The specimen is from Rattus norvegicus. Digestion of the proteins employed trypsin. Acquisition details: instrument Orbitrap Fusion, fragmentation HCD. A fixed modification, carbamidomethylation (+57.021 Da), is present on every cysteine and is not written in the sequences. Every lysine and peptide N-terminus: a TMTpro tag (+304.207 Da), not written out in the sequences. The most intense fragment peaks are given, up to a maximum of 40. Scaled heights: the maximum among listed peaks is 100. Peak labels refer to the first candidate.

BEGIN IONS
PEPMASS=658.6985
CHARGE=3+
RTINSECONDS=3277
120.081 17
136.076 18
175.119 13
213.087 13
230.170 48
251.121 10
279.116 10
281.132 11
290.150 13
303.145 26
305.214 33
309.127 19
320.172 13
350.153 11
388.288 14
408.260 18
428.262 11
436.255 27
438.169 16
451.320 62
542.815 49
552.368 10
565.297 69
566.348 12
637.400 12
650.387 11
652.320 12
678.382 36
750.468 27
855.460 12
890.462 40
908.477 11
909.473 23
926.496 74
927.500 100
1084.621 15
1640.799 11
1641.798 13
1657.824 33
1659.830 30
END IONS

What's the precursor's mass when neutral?
A neutral mass of 1973.074 Da follows from (m/z − 1.00728) × 3.

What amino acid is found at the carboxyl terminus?
Lysine, K.

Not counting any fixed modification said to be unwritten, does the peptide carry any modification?
No modification to report.

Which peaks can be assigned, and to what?
y1 +K: 451.320
y2 +W: 637.400
y5 +YRQ: 1084.621
y5^2: 542.815
b1 +M: 436.255
b2 +E: 565.297
b3 +L: 678.382
b5 +PD: 890.462
a1: 408.260
a3: 650.387
immonium Y: 136.076
cleaved tag: 305.214

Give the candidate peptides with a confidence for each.
MELPDYRQWK
Conf.: confident

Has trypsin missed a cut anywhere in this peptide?
After R7; 1 in total.

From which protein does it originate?
NADH dehydrogenase [ubiquinone] 1 beta subcomplex subunit 3 (Ndufb3, A0A8I5Y9A4), residues 24 to 33 (other genes whose proteins hold it: 2).